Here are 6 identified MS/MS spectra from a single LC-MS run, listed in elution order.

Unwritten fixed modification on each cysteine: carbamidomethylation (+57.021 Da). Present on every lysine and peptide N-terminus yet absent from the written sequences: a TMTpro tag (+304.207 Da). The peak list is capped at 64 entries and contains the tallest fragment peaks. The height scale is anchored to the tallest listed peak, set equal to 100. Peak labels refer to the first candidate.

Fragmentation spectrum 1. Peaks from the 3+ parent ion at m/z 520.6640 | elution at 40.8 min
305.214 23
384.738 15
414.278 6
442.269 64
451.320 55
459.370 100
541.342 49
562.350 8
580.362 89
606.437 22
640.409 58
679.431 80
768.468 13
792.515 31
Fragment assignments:
- 580.36: y2
- 679.43: y3
- 442.27: b1
- 640.41: b3
- 451.32: y1
- 541.34: b2
- 792.52: y4
- 305.21: intact tag
- 384.74: b4++
- 768.47: b4
- 562.35: y2-H2O
- 414.28: a1
Suggested sequence: HVVQIVEK
Assignment confidence: 0.99
Theoretical neutral mass: 1558.9692 Da
Cleavages seen: 7 of 7
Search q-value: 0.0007
Protein: SR-related and CTD-associated factor 4 (SCAF4, O95104)
Protein positions: 42-49
Observed mass: 1558.970 Da

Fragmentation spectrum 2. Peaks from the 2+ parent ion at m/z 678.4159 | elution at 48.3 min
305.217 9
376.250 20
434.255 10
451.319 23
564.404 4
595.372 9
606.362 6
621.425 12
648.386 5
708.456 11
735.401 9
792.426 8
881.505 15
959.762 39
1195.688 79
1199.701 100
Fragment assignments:
- 451.32: y1
- 376.25: b1
- 881.51: y5
- 621.43: y3
- 735.40: b4
- 792.43: b5
- 606.36: b3
- 564.40: y2
Suggested sequence: AVMEGIK
Assignment confidence: 0.99
Theoretical neutral mass: 1354.8140 Da
Cleavages seen: 6 of 6
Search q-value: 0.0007
Protein: CAP-Gly domain-containing linker protein 2 (CLIP2, Q9UDT6)
Protein positions: 651-657
Observed mass: 1354.817 Da

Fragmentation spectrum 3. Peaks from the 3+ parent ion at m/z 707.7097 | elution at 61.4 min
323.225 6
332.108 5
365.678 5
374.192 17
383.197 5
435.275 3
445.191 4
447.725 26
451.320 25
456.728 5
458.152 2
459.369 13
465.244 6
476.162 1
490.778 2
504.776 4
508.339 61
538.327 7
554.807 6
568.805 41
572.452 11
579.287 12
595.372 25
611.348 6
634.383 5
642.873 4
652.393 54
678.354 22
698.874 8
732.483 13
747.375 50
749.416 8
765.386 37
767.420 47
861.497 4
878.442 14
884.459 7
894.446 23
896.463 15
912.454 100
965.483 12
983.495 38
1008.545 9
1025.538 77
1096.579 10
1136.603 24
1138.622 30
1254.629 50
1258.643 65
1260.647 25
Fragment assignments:
- 912.45: b5
- 1025.54: b6
- 508.34: y2
- 652.39: y4
- 747.38: b4-H2O
- 767.42: y5
- 983.50: y7
- 765.39: b4
- 1138.62: b7
- 451.32: y1
- 595.37: y3
- 894.45: b5-H2O
- 678.35: b3
- 896.46: y6
- 965.48: y7-H2O
- 579.29: b2
- 1096.58: y8
- 749.42: y5-H2O
- 884.46: a5
- 465.24: b1
- 634.38: y4-H2O
- 332.11: internal-SED
- 445.19: internal-LSED
Suggested sequence: CNVSFLLSEDGSGK
Assignment confidence: 0.99
Theoretical neutral mass: 2120.1069 Da
Cleavages seen: 13 of 13
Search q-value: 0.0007
Protein: Hexokinase-1 (HK1, P19367)
Protein positions: 886-899
Observed mass: 2120.107 Da

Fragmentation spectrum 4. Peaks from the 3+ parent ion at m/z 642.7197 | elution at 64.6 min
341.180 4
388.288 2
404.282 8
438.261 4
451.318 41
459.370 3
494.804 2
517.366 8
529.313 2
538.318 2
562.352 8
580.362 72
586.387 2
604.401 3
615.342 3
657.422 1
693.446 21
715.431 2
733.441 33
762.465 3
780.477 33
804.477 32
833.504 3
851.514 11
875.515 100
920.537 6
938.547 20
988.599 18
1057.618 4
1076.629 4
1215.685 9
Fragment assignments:
- 875.52: b6
- 580.36: y2
- 451.32: y1
- 780.48: y4
- 733.44: b4
- 804.48: b5
- 693.45: y3
- 938.55: y6
- 988.60: b7
- 851.51: y5
- 1215.69: b10-H2O
- 404.28: b1
- 562.35: y2-H2O
- 517.37: b2
- 920.54: y6-H2O
- 1057.62: b8-H2O
- 833.50: y5-H2O
- 762.47: y4-H2O
- 604.40: b3
- 586.39: b3-H2O
- 715.43: b4-H2O
Suggested sequence: VLSEAAISASLEK
Assignment confidence: 0.99
Theoretical neutral mass: 1925.1330 Da
Cleavages seen: 12 of 12
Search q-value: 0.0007
Protein: Fatty acid CoA ligase Acsl3 (ACSL3, O95573)
Protein positions: 661-673
Observed mass: 1925.137 Da

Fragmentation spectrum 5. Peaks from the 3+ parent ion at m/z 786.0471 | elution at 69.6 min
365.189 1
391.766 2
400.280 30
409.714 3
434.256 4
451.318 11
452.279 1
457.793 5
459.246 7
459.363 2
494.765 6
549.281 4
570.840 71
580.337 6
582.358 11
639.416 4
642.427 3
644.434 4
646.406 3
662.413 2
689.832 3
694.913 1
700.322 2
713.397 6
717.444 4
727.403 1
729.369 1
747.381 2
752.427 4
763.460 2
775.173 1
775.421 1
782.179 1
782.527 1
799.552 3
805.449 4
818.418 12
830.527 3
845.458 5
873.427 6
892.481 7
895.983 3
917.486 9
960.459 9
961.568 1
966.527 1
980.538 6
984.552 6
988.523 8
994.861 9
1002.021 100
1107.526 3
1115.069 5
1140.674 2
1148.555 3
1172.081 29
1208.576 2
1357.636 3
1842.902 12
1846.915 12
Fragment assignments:
- 818.42: b5
- 451.32: y1
- 582.36: y2
- 917.49: b6
- 960.46: y5
- 988.52: b7
- 713.40: y3
- 873.43: y4
- 549.28: b2
- 434.26: b1
- 1107.53: y6
- 1148.56: b8
- 1208.58: y7
- 747.38: b4
- 729.37: b4-H2O
Suggested sequence: EDPTAVACTFSCMMK
Assignment confidence: 0.99
Theoretical neutral mass: 2355.1228 Da
Cleavages seen: 13 of 14
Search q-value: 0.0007
Protein: Coatomer subunit gamma-1 (COPG1, Q9Y678)
Protein positions: 715-729
Observed mass: 2355.119 Da

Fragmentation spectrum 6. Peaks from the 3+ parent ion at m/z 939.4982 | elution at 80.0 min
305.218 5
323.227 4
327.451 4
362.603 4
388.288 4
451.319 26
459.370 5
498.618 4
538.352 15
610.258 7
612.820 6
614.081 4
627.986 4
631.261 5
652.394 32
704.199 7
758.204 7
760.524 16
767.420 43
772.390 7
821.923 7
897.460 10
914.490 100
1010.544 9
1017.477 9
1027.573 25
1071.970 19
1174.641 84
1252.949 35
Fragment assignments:
- 914.49: y5
- 1174.64: y7
- 767.42: y4
- 652.39: y3
- 451.32: y1
- 1027.57: y6
- 538.35: y2
- 897.46: y5-NH3
- 1010.54: y6-NH3
- 772.39: b11++
- 821.92: b12++
Suggested sequence: LNEGHTLDMDLVFLFDNSK
Assignment confidence: 0.90
Theoretical neutral mass: 2815.4712 Da
Cleavages seen: 8 of 18
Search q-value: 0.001
Protein: Inhibitor of nuclear factor kappa-B kinase subunit beta (IKBKB, O14920)
Protein positions: 376-394
Observed mass: 2815.473 Da

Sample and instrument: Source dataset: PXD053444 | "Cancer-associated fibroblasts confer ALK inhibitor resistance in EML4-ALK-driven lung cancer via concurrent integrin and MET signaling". The sample analysed here came from Homo sapiens. Conditions of this sample: run type: fraction series; extract: whole proteome (no phospho-enrichment); tmt channels: vehicle (DMSO) or ALK inhibitor (AL1), monoculture or coculture with fibroblasts, 4 replicates each; fraction: 17. Digest: trypsin. Instrument for these spectra: Q Exactive.